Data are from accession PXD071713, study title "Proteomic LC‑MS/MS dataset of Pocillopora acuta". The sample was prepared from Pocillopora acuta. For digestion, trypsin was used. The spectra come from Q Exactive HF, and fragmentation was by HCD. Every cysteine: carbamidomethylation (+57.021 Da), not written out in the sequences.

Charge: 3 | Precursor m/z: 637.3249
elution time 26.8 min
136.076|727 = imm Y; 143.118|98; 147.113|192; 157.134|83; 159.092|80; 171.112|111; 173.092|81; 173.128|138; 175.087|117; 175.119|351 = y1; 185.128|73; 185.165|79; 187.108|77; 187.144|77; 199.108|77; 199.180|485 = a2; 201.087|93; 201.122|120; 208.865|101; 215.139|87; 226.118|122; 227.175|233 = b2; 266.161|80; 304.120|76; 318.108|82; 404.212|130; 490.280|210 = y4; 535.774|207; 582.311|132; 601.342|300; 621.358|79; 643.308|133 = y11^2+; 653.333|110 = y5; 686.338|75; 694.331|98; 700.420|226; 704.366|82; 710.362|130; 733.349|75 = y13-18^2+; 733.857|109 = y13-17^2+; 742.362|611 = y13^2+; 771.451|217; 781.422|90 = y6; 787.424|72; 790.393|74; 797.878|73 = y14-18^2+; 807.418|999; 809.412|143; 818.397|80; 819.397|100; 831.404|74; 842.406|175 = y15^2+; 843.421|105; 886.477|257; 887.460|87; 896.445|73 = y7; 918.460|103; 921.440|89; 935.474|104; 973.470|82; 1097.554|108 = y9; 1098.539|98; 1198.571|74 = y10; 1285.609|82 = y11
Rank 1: LIAEPTSTSNDKYPFAR (high)
PTMs: none
Monoisotopic mass: 1908.9581 Da
Precursor mass error: -2.8 ppm
Intensity explained: 38%
Backbone bonds with an ion: 10 of 16
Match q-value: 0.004
Termini: one end was not made by the enzyme
Residues the ladder does not order: A3-E4, P5-T6, S9-N10, P14-A16